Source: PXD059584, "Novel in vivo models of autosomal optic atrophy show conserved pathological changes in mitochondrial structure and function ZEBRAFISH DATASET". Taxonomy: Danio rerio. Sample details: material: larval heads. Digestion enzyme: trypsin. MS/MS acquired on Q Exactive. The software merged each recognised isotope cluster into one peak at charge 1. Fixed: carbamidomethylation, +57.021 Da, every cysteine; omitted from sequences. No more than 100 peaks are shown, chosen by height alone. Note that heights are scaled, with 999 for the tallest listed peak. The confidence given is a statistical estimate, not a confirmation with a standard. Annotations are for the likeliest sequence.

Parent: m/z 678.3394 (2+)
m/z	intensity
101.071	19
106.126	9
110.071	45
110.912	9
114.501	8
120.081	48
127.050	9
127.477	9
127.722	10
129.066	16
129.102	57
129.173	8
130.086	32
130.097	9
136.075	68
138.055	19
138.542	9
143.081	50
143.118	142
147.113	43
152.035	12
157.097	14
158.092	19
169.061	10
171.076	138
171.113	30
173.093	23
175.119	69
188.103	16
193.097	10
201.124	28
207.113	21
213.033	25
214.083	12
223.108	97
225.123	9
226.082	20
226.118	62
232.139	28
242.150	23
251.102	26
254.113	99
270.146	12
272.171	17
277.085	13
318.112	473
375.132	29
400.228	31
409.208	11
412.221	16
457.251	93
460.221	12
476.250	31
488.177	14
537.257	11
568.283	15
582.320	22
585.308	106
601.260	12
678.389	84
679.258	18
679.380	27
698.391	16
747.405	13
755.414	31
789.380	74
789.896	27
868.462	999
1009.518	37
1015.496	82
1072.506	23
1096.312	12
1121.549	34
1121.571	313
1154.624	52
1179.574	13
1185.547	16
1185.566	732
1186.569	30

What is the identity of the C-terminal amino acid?
Arginine, symbol R.

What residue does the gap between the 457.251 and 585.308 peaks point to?
The residue matching the gap of 128.057 is glutamine (Q), residue mass 128.059.

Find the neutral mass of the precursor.
1354.664 Da; that is (m/z − 1.00728) times 2.

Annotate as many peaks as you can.
101.071  imm(Q)
129.066  int(AG)
143.081  int(P(+15.99)G-CO)
143.118  a2
158.092  y1-NH3
171.076  int(P(+15.99)G)
171.113  b2
175.119  y1
226.118  int(GPA)
232.139  y2
242.150  int(IQ)
318.112  int(P(+15.99)GM(+15.99))
375.132  int(GM(+15.99)P(+15.99)G)
400.228  y4
412.221  int(P(+15.99)GIQ)
457.251  y5
488.177  int(P(+15.99)GM(+15.99)P(+15.99)G)
568.283  y6-NH3
585.308  y6
601.260  b6
698.391  y7
755.414  y8
868.462  y9
1015.496  y10
1072.506  y11
1121.571  y12-CH4SO
1185.566  y12
1186.569  y12 M+1

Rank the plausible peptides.
GIP(+15.99)GM(+15.99)P(+15.99)GIQGPAGR (90%)